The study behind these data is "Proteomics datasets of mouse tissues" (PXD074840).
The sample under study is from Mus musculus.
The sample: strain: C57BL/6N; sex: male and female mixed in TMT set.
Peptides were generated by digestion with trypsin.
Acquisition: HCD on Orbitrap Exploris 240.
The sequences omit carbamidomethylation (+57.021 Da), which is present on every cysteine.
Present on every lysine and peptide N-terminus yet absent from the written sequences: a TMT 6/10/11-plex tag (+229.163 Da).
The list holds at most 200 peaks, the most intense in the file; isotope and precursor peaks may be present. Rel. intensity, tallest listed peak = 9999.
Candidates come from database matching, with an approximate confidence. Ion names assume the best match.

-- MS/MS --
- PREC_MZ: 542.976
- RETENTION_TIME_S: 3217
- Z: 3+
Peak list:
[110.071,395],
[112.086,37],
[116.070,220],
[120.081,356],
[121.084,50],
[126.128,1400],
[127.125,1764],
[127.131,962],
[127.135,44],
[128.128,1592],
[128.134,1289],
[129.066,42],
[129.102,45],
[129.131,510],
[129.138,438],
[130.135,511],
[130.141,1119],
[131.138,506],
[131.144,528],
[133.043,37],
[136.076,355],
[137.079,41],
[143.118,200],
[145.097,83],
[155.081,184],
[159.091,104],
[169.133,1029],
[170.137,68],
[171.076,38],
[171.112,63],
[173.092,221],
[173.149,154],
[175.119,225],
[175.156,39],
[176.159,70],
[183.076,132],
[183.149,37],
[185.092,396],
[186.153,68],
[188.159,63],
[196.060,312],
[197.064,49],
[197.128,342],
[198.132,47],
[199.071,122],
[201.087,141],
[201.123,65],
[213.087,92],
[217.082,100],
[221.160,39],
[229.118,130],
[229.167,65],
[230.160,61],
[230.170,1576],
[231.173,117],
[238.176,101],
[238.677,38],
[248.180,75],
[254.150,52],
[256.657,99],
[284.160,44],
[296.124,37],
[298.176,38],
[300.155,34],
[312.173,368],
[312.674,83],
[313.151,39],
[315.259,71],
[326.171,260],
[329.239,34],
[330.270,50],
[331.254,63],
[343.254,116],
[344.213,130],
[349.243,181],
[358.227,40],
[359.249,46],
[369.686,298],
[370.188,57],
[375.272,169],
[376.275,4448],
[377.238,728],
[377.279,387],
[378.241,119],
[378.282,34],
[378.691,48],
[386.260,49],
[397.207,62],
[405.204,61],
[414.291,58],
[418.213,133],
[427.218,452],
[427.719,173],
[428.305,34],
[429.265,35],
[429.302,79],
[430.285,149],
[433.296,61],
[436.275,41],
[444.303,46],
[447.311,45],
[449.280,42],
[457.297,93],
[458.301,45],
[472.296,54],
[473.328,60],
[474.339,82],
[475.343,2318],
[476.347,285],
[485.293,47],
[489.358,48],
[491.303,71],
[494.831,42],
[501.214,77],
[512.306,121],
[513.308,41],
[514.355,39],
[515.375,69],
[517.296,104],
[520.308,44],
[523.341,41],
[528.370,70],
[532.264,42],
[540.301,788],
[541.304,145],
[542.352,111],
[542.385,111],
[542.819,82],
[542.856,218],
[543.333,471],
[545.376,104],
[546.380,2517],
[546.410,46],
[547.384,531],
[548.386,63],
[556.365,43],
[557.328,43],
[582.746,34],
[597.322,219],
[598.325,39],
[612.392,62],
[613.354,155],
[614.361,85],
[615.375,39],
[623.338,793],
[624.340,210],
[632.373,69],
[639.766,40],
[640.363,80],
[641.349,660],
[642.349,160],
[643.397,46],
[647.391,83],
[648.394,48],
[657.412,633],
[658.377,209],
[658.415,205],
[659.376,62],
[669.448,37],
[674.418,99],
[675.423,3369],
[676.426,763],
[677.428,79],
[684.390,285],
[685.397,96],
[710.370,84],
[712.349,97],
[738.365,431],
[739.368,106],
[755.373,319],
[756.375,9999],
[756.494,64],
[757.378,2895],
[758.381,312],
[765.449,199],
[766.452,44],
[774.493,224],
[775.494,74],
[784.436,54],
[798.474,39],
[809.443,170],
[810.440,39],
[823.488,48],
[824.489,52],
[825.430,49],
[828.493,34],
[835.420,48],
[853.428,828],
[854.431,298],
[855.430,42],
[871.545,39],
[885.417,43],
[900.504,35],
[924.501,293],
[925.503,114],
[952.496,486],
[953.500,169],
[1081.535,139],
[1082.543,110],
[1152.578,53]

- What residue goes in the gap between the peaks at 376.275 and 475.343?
  They sit 99.068 apart, and that matches valine (V) (residue mass 99.068).

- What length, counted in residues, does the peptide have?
  Length: 10 residues.

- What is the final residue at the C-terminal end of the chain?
  Lysine [K].

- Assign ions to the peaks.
  y1 +K	376.275
y2 +V	475.343
y2++	238.176
y3 +A	546.380
y4 +E	675.423
y5 +V	774.493
y6 +P	871.545
y6++	436.275
b1 +F	377.238
b2 +Y	540.301
b3 +T	641.349
b4 +D	756.375
b5 +P	853.428
b6 +V	952.496
b7 +E	1081.535
b8 +A	1152.578
y1-NH3	359.249
y3-H2O	528.370
y4-H2O	657.412
b3-H2O	623.338
b4-H2O	738.365
b5-H2O	835.420
a1	349.243
a2	512.306
a3	613.354
a5	825.430
a6	924.501
int(AV-CO)	143.118
int(PV-CO)	169.133
int(AV)	171.112
int(EA-CO)	173.092
int(EA-H2O)	183.076
int(DP-CO)	185.092
int(PV)	197.128
int(TD-H2O)	199.071
int(EA)	201.087
int(VE-CO)	201.123
int(DP)	213.087
int(TD)	217.082
int(VE)	229.118
int(VEA)	300.155
int(PVE)	326.171
int(PVEA)	397.207
imm(F)	120.081
imm(Y)	136.076
cleaved tag	230.170
reporter	126.128
reporter	127.125
reporter	127.131
reporter	127.135
reporter	128.128
reporter	128.134
reporter	129.131
reporter	129.138
reporter	130.135
reporter	130.141
reporter	131.138
reporter	131.144
imm(F) iso1	121.084
imm(Y) iso1	137.079
int(PV-CO) iso1	170.137
int(PV) iso1	198.132
cleaved tag iso1	231.173
y2++ iso1	238.677
y1 iso1	377.279
b1 iso1	378.241
y1 iso2	378.282
y2 iso1	476.347
a2 iso1	513.308
b2 iso1	541.304
y3 iso1	547.384
y3 iso2	548.386
a3 iso1	614.361
b3-H2O iso1	624.340
b3 iso1	642.349
y4-H2O iso1	658.415
y4 iso1	676.426
y4 iso2	677.428
b4-H2O iso1	739.368
b4 iso1	757.378
b4 iso2	758.381
y5 iso1	775.494
b5 iso1	854.431
b5 iso2	855.430
a6 iso1	925.503
b6 iso1	953.500
b7 iso1	1082.543

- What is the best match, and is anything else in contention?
  FYTDPVEAVK
Probability: 99%

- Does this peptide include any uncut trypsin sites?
  The peptide contains none.

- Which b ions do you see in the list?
  b1, b2, b3, b4, b5, b6, b7 and b8.

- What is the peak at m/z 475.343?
  Peak at m/z 475.343, assigned y2: the last 2 residues (VK), charge 1+.